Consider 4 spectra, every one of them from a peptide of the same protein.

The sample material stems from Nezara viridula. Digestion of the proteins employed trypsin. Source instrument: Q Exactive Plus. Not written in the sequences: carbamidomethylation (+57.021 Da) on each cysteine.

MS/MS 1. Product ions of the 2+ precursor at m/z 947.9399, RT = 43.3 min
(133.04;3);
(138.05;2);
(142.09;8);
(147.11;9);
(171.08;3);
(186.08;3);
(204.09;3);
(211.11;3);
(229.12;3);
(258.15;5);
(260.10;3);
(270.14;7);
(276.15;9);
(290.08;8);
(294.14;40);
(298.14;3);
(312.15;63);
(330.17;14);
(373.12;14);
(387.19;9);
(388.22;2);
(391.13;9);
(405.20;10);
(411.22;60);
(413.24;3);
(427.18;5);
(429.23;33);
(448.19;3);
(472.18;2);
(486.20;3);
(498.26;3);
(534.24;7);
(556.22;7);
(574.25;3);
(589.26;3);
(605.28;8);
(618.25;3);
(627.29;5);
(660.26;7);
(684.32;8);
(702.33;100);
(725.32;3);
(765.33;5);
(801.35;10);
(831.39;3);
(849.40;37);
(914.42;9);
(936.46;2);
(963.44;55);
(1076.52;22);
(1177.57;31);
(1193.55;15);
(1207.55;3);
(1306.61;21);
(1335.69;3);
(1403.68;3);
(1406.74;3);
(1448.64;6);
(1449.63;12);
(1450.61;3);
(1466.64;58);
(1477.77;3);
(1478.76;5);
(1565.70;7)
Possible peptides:
1. (ac)-VSTVCETINFPAEEEK | 99%
Matched peaks:
m/z 133.04: imm(C(cam))
m/z 142.09: b(1)
m/z 147.11: y(1)
m/z 211.11: b(2)-H2O
m/z 229.12: b(2)
m/z 258.15: y(2)-H2O
m/z 260.10: int(VC)
m/z 276.15: y(2)
m/z 290.08: int(CE)
m/z 298.14: int(PAE)
m/z 312.15: b(3)-H2O
m/z 330.17: b(3)
m/z 373.12: int(CET-H2O)
m/z 387.19: y(3)-H2O
m/z 391.13: int(CET)
m/z 405.20: y(3)
m/z 411.22: b(4)-H2O
m/z 427.18: int(PAEE)
m/z 429.23: b(4)
m/z 448.19: int(STVC)
m/z 534.24: y(4)
m/z 556.22: int(PAEEE)
m/z 589.26: b(5)
m/z 605.28: y(5)
m/z 684.32: y(6)-H2O
m/z 702.33: y(6)
m/z 725.32: y(12)-NH3^2+
m/z 801.35: b(7)-H2O
m/z 831.39: y(7)-H2O
m/z 849.40: y(7)
m/z 914.42: b(8)-H2O
m/z 963.44: y(8)
m/z 1076.52: y(9)
m/z 1177.57: y(10)
m/z 1193.55: b(10)
m/z 1306.61: y(11)
m/z 1448.64: y(12)-H2O
m/z 1449.63: y(12)-NH3
m/z 1466.64: y(12)
m/z 1565.70: y(13)

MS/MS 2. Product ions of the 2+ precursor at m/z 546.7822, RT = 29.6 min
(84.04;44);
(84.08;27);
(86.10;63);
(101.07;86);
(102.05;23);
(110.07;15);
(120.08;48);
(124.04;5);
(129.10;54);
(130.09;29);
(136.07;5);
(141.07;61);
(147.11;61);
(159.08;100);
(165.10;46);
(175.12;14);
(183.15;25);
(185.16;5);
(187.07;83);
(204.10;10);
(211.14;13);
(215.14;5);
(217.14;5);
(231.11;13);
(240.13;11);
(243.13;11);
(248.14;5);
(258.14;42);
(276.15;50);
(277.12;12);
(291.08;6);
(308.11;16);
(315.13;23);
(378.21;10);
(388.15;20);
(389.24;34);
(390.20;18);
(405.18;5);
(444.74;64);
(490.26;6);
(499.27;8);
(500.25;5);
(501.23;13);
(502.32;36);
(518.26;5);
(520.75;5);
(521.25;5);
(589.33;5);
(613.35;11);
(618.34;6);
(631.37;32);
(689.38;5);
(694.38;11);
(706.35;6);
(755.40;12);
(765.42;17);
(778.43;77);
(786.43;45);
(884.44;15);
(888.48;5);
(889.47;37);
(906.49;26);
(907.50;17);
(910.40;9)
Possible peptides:
1. GEQFELIEK | 99%
Matched peaks:
m/z 84.04: imm(E-H2O)
m/z 84.08: imm(K-NH3)
m/z 86.10: imm(L/I)
m/z 101.07: imm(Q)
m/z 102.05: imm(E)
m/z 120.08: imm(F)
m/z 129.10: y(1)-H2O
m/z 130.09: y(1)-NH3
m/z 147.11: y(1)
m/z 159.08: a(2)
m/z 187.07: b(2)
m/z 215.14: int(EL-CO)
m/z 243.13: int(EL)
m/z 258.14: y(2)-H2O
m/z 276.15: y(2)
m/z 277.12: int(FE)
m/z 315.13: b(3)
m/z 389.24: y(3)
m/z 390.20: int(FEL)
m/z 405.18: int(EQF)
m/z 444.74: y(7)-H2O^2+
m/z 502.32: y(4)
m/z 518.26: int(QFEL)
m/z 631.37: y(5)
m/z 778.43: y(6)
m/z 888.48: y(7)-H2O
m/z 889.47: y(7)-NH3
m/z 906.49: y(7)

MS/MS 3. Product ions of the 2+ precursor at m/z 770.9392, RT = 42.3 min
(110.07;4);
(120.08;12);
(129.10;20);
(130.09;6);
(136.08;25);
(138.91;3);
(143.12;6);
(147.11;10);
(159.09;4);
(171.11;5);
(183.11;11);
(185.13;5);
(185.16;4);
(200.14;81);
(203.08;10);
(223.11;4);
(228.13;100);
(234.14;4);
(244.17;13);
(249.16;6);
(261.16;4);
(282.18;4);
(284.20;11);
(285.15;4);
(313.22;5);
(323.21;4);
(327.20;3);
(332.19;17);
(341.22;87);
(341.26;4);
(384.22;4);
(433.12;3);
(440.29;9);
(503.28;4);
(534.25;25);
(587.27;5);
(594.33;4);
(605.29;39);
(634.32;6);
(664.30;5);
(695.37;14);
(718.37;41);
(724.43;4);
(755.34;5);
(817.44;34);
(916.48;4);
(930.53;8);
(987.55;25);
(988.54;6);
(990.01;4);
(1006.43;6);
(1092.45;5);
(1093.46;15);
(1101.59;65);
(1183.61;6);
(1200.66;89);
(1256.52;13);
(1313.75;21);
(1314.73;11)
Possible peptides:
1. NLIVNGLVLASDGQK | 99%
Matched peaks:
m/z 129.10: y(1)-H2O
m/z 130.09: y(1)-NH3
m/z 143.12: int(GL-CO)
m/z 147.11: y(1)
m/z 171.11: int(GL)
m/z 185.13: int(LA)
m/z 200.14: a(2)
m/z 228.13: b(2)
m/z 284.20: int(VLA)
m/z 285.15: int(NGL)
m/z 313.22: a(3)
m/z 323.21: b(3)-H2O
m/z 327.20: int(IVN)
m/z 332.19: y(3)
m/z 341.22: b(3)
m/z 384.22: int(IVNG)
m/z 440.29: b(4)
m/z 534.25: y(5)
m/z 587.27: y(6)-H2O
m/z 594.33: b(6)-NH3
m/z 605.29: y(6)
m/z 718.37: y(7)
m/z 724.43: b(7)
m/z 817.44: y(8)
m/z 930.53: y(9)
m/z 987.55: y(10)
m/z 1101.59: y(11)
m/z 1200.66: y(12)
m/z 1313.75: y(13)

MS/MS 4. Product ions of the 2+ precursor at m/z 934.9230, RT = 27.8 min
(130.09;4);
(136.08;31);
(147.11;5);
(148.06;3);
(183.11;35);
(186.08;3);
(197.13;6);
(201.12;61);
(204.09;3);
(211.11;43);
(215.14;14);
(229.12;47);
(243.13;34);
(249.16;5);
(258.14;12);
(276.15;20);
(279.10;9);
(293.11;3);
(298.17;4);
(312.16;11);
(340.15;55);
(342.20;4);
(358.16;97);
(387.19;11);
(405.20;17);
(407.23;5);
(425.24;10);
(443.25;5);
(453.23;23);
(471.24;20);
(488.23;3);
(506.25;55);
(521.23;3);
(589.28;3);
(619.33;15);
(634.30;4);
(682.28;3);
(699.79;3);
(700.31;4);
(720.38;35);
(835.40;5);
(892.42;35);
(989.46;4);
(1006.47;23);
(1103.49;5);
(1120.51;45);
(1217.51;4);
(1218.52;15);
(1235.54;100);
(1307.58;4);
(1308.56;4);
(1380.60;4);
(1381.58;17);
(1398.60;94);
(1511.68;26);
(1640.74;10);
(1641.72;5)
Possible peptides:
1. EVELYDNNGDTLTEEK | 99%
Matched peaks:
m/z 130.09: y(1)-NH3
m/z 136.08: imm(Y)
m/z 147.11: y(1)
m/z 197.13: int(TL-H2O)
m/z 201.12: a(2)
m/z 211.11: b(2)-H2O
m/z 215.14: int(TL)
m/z 229.12: b(2)
m/z 243.13: int(EL)
m/z 258.14: y(2)-H2O
m/z 276.15: y(2)
m/z 279.10: int(YD)
m/z 340.15: b(3)-H2O
m/z 342.20: int(VEL)
m/z 358.16: b(3)
m/z 387.19: y(3)-H2O
m/z 405.20: y(3)
m/z 443.25: a(4)
m/z 453.23: b(4)-H2O
m/z 471.24: b(4)
m/z 488.23: y(4)-H2O
m/z 506.25: y(4)
m/z 521.23: int(ELYD)
m/z 619.33: y(5)
m/z 634.30: b(5)
m/z 720.38: y(6)
m/z 835.40: y(7)
m/z 892.42: y(8)
m/z 1006.47: y(9)
m/z 1103.49: y(10)-NH3
m/z 1120.51: y(10)
m/z 1218.52: y(11)-NH3
m/z 1235.54: y(11)
m/z 1380.60: y(12)-H2O
m/z 1381.58: y(12)-NH3
m/z 1398.60: y(12)
m/z 1511.68: y(13)
m/z 1640.74: y(14)

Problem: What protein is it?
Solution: Isoleucine--tRNA ligase, cytoplasmic (NEZAVI_LOCUS10695, A0A9P0HGT8).

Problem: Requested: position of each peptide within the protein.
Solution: VSTVCETINFPAEEEK (2-17), GEQFELIEK (279-287), NLIVNGLVLASDGQK (595-609), EVELYDNNGDTLTEEK (1147-1162).

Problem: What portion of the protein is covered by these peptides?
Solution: Residue count: 56 covered of 1247 total (4%).